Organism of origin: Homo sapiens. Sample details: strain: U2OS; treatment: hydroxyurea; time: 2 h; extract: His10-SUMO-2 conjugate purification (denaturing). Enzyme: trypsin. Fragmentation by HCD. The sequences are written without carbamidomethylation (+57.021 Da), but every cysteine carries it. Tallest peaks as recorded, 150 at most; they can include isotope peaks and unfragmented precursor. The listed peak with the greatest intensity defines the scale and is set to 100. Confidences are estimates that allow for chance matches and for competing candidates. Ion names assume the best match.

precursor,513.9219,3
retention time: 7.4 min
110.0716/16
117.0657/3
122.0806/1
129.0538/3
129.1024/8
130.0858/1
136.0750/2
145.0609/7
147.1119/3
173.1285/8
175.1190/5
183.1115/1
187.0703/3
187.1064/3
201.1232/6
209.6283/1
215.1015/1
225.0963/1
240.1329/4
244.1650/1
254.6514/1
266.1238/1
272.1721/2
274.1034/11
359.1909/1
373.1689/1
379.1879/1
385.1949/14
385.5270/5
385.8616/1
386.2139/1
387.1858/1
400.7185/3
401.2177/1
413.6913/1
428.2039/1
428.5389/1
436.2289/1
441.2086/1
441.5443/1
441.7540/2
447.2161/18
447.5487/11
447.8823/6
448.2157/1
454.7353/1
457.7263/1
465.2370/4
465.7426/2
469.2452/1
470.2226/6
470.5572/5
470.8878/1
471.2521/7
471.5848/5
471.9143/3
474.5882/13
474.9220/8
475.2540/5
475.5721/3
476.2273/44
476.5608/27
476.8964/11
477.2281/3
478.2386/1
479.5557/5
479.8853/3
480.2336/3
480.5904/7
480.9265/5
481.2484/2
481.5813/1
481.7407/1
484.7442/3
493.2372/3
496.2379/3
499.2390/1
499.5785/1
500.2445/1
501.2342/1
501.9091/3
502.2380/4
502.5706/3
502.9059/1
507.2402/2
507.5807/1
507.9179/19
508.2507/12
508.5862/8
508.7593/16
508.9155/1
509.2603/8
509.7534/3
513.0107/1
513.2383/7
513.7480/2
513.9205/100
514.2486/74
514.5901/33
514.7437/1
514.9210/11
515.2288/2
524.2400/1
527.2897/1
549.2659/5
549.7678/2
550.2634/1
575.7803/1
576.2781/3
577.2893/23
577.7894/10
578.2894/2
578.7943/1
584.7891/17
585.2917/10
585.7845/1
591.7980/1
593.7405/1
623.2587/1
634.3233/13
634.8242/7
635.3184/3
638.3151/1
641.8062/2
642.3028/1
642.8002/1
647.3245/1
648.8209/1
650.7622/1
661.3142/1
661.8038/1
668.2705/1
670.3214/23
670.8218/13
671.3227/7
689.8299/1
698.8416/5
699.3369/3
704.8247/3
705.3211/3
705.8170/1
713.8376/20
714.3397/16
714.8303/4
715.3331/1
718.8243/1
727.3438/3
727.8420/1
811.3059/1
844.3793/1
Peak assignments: imm(H) 110.0716; a2 173.1285; y1 175.1190; b2-18 183.1115; b2 201.1232; b3-18 240.1329; y4-17(2+) 254.6514; y2 272.1721; int SGE 274.1034; a4 359.1909; int SSTP 373.1689; b4 387.1858; y7(2+) 400.7185; y7(2+) iso1 401.2177; y12(3+) 447.2161; y12(3+) iso1 447.5487; y12(3+) iso2 447.8823; y12(3+) iso3 448.2157; y8(2+) 465.2370; y8(2+) iso1 465.7426; y13(3+) 476.2273; y13(3+) iso1 476.5608; y13(3+) iso2 476.8964; y13(3+) iso3 477.2281; precursor-18(3+) 507.9179; precursor-18(3+) iso1 508.2507; precursor-18(3+) iso2 508.5862; y9(2+) 508.7593; y9(2+) iso1 509.2603; precursor(3+) 513.9205; b5 524.2400; y10(2+) 577.2893; y10(2+) iso1 577.7894; y10(2+) iso2 578.2894; y10(2+) iso3 578.7943; y11(2+) 641.8062; y11(2+) iso1 642.3028; y11(2+) iso2 642.8002; y12-18(2+) 661.3142; y12-17(2+) 661.8038; y12(2+) 670.3214; y12(2+) iso1 670.8218; y12(2+) iso2 671.3227; y13-18(2+) 704.8247; y13-17(2+) 705.3211; y13-17(2+) iso1 705.8170; y13(2+) 713.8376; y13(2+) iso1 714.3397
Top hit: LSGEHSESSTPRPR
P(correct): 0.99
PTMs: none | Chemical formula: C62H102N22O24 | Mass error: +0.1 ppm | Intensity explained: 54% | Bond coverage: 9 of 13 | Taxon: Homo sapiens | Precursor neutral mass: 1538.744 Da | Residues the ladder does not order: S8-R12